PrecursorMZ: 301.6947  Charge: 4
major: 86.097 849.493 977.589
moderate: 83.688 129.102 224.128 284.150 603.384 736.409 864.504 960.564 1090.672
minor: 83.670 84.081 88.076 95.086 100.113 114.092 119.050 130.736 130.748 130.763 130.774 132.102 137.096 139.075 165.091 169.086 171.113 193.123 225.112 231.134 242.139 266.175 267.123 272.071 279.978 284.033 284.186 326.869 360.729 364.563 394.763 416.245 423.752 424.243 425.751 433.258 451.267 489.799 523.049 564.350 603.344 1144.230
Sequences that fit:
1. ILKERIYRL (prob. 90%)
2. ILEKRLRYL (prob. 5%)
Modifications: none
Theoretical neutral mass: 1202.7499 Da
Intensity explained: 62%
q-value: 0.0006
Protein match: Interferon-induced GTP-binding protein Mx2 (MX2, P20592)
Location: 691-699
Organism: Homo sapiens
Measured neutral mass: 1202.750 Da
Order not shown by the fragments: Y7-R8
Fragment matches, taking the likeliest candidate: 84.081: imm(K-NH3), 86.097: imm(L/I), 114.092: y1-H2O, 132.102: y1, 360.729: y5++, 416.245: y6-H2O++, 433.258: y3-H2O, 451.267: y3, 564.350: y4, 849.493: y6, 960.564: y7-NH3, 977.589: y7, 1090.672: y8

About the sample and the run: This one is from Homo sapiens. Sample conditions: material: lung tumor tissue; clinical group: non-small cell lung carcinoma; extract: MHC class I immunoprecipitation (W6/32), eluted peptides. Keep in mind that nobody digested this sample with a protease before measuring it. Run on orbitrap.